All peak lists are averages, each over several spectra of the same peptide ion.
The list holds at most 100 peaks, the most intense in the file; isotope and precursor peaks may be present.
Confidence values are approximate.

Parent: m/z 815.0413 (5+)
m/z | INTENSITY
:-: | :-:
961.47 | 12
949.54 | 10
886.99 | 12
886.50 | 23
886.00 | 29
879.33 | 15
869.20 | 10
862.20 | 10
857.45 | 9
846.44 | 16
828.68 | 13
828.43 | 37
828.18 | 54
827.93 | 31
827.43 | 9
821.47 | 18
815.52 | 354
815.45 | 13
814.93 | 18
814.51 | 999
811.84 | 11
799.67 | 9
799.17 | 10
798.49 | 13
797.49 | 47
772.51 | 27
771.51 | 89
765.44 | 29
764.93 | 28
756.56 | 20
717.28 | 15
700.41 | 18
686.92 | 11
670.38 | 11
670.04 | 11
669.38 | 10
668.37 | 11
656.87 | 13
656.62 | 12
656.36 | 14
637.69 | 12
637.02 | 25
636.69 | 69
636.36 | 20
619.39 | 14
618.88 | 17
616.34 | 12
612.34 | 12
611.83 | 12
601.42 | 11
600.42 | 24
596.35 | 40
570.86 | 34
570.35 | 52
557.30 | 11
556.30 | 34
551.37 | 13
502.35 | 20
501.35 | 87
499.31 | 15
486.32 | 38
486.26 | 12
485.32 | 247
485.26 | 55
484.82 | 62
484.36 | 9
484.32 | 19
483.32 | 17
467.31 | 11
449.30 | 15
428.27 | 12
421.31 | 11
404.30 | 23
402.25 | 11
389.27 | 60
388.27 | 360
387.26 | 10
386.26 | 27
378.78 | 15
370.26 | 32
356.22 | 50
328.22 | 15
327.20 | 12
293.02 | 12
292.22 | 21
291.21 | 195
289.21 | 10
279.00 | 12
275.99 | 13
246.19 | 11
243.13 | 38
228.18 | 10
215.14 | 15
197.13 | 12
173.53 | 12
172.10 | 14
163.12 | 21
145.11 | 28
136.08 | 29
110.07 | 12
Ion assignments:
- 110.07: immonium H
- 136.08: immonium Y
- 145.11: intact tag
- 215.14: EI-CO internal
- 243.13: EI internal
- 291.21: y(1)+
- 292.22: y(1)+ M+1
- 370.26: y(2)-H2O+
- 378.78: b(4)++
- 388.27: y(2)+
- 389.27: y(2)+ M+1
- 402.25: EK[iTRAQ4plex] internal
- 484.36: b(3)+
- 484.82: b(6)++
- 501.35: y(3)+
- 502.35: y(3)+ M+1
- 570.35: b(8)++
- 570.86: b(8)++ M+1
- 600.42: y(4)+
- 601.42: y(4)+ M+1
- 616.34: VEK[iTRAQ4plex]D internal
- 618.88: b(9)++
- 619.39: b(9)++ M+1
- 636.69: b(14)+++
- 637.02: b(14)+++ M+1
- 700.41: b(10)++
- 756.56: b(4)+
- 764.93: b(11)++
- 765.44: b(11)++ M+1
- 821.47: b(12)++
- 886.00: b(13)++
- 886.50: b(13)++ M+1
- 886.99: b(13)++ M+2
Possible identities:
#1 [iTRAQ4plex]-LLIK[iTRAQ4plex]PDGNPYEIEHVVEK[iTRAQ4plex]DINDNDDYVLPK[iTRAQ4plex], probability 0.99
PTMs: an iTRAQ 4-plex tag on the N-terminus, an iTRAQ 4-plex tag on K4, an iTRAQ 4-plex tag on K18 and an iTRAQ 4-plex tag on K30
Matched intensity: 34%
Backbone bonds with an ion: 14 of 29
Residues whose order the peaks leave open: L1-I3, P5-D6, G7-N8, V15-Y26

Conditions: Material from Plasmodium falciparum was analysed. Fragmentation technique: HCD.